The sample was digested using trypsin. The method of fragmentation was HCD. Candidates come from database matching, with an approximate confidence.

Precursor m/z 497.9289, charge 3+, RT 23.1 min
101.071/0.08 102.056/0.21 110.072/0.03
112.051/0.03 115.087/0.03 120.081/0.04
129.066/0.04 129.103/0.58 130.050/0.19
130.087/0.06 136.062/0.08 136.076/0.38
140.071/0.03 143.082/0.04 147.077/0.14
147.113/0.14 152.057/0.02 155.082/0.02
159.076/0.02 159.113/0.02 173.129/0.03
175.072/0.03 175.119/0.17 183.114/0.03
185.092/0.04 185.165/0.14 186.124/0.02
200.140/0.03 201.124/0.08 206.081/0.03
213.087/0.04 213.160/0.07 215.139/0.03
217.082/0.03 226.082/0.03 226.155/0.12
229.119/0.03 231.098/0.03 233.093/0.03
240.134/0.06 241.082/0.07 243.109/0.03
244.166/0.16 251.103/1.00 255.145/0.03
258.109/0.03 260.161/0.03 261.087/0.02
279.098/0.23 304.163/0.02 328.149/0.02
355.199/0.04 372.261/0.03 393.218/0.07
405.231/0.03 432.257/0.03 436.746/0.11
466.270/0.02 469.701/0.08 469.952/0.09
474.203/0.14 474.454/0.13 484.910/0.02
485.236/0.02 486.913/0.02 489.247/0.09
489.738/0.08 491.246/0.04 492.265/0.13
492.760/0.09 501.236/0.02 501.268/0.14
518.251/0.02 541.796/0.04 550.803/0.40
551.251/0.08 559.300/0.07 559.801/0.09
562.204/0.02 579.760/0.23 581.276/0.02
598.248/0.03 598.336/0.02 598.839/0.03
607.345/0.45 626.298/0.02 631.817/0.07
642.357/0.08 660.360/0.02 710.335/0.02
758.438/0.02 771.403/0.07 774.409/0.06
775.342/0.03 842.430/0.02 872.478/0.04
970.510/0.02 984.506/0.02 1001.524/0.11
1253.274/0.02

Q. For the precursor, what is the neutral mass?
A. 1490.765 Da, calculated as (m/z − 1.00728) × 3.

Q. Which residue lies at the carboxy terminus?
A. Lysine, K.

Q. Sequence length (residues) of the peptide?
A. The peptide is 12 residues long.

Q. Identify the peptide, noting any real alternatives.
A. DYIVENEKEKPK, probability 0.99

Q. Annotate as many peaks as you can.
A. imm(E) = 102.056; y1-H2O = 129.103; y1-NH3 = 130.087; imm(Y) = 136.076; y1 = 147.113; IV-CO internal = 185.165; VE-CO internal = 201.124; IV internal = 213.160; y2-H2O = 226.155; VE internal = 229.119; y2 = 244.166; a2 = 251.103; b2-H2O = 261.087; b2 = 279.098; EKP internal = 355.199; y3 = 372.261; y10^3 = 405.231; y7^2 = 436.746; b4 = 491.246; y8-H2O^2 = 492.265; y8-NH3^2 = 492.760; y8^2 = 501.268; y9-H2O^2 = 541.796; y9^2 = 550.803; y10-H2O^2 = 598.336; y10-NH3^2 = 598.839; y10^2 = 607.345; y6 = 758.438; y7 = 872.478; y8-NH3 = 984.506; y8 = 1001.524